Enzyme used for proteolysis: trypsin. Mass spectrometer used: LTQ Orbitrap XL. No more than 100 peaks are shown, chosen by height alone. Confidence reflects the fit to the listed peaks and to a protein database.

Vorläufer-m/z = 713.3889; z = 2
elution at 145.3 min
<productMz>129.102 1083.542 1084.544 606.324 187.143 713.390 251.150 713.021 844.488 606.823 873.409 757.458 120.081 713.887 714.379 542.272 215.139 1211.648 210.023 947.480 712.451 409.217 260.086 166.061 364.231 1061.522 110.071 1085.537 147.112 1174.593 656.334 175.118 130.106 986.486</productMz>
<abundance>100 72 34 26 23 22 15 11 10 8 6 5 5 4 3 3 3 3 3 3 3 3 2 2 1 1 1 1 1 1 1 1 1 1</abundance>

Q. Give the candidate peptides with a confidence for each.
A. TIKPLFTTDFSR
Conf.: very high, 99%
Also possible: -

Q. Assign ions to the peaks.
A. imm F 120.081, y(1) 175.118, a(2) 187.143, b(2) 215.139, y(3) 409.217, y(9)++ 542.272, y(10)++ 606.324, y(10)++ M+1 606.823, precursor++ 713.390, precursor++ M+1 713.887, y(7) 873.409, y(8) 986.486, y(9) 1083.542, y(9) M+1 1084.544, y(10) 1211.648

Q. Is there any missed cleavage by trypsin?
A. No.

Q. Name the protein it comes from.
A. Thiamine triphosphatase (ygiF, Q88CJ4), residues 116 to 127.

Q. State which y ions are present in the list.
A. y1, y3, y7, y8, y9 and y10.

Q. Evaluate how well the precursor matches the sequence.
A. By calculation the m/z is 713.3905, which means an error of -2.2 ppm.